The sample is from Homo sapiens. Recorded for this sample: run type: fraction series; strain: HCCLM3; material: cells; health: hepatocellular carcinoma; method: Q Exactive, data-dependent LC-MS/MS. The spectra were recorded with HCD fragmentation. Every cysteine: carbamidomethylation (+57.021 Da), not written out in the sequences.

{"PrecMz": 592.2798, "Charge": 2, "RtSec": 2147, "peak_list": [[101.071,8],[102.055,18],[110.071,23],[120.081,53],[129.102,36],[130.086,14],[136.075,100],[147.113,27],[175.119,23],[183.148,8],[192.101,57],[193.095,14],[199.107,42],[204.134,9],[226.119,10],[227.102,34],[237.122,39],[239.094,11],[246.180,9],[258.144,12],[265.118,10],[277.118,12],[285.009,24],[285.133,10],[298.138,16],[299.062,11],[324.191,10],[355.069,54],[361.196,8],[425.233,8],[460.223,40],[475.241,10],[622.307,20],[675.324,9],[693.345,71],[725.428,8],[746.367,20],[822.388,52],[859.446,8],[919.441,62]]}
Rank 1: YTPEAFNWR (confidence 0.99)
Mods: none
Formula: C56H74N14O15
Mass error: -0.6 ppm
Matched intensity: 59%
Source protein: Dipeptidyl peptidase 3 (DPP3, Q9NY33)
Position in protein: 557-565
Neutral mass: 1182.545 Da
Stretches of unproven order: Y1-T2
Annotation:
m/z 175.119: y1
m/z 361.196: y2
m/z 475.241: y3
m/z 622.307: y4
m/z 693.345: y5
m/z 822.388: y6
m/z 919.441: y7
m/z 460.223: y7++
m/z 265.118: b2
m/z 237.122: a2
m/z 199.107: internal-TP
m/z 227.102: internal-PE
m/z 298.138: internal-PEA
m/z 102.055: imm E
m/z 120.081: imm F
m/z 136.075: imm Y